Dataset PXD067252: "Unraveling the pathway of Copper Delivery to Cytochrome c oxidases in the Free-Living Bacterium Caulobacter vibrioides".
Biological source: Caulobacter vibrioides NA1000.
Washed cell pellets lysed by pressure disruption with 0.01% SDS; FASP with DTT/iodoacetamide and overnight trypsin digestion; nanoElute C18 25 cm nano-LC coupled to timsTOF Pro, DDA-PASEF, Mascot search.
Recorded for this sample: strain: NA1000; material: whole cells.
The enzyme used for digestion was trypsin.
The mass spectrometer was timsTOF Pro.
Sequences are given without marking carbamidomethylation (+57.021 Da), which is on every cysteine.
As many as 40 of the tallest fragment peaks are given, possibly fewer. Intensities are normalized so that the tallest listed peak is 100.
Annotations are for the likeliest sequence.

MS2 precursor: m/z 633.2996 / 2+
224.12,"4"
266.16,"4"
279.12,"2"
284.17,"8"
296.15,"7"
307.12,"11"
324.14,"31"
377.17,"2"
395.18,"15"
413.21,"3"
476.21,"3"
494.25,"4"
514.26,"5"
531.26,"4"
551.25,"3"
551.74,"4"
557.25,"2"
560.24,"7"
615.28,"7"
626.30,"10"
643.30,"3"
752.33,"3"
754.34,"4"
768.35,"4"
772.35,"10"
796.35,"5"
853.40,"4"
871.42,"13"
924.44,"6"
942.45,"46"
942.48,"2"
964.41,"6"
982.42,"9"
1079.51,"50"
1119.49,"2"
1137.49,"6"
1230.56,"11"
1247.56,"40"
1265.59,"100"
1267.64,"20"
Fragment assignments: 284.17: y2 | 413.21: y3 | 514.26: y4 | 643.30: y5 | 772.35: y6 | 871.42: y7 | 942.45: y8 | 1079.51: y9 | 324.14: b2 | 395.18: b3 | 494.25: b4 | 752.33: b6 | 982.42: b8 | 1119.49: b9 | 560.24: b9²⁺ | 266.16: y2-H2O | 754.34: y6-H2O | 853.40: y7-H2O | 924.44: y8-H2O | 531.26: y9-H2O²⁺ | 377.17: b3-H2O | 964.41: b8-H2O | 551.25: b9-H2O²⁺ | 296.15: a2 | 1265.59: parent
ID: WHAVEETEHK
Match confidence: 0.99
Elemental formula: C56H80N16O18
Mass error: +0.8 ppm
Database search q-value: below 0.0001
Taxon: Caulobacter vibrioides
Measured neutral mass: 1264.585 Da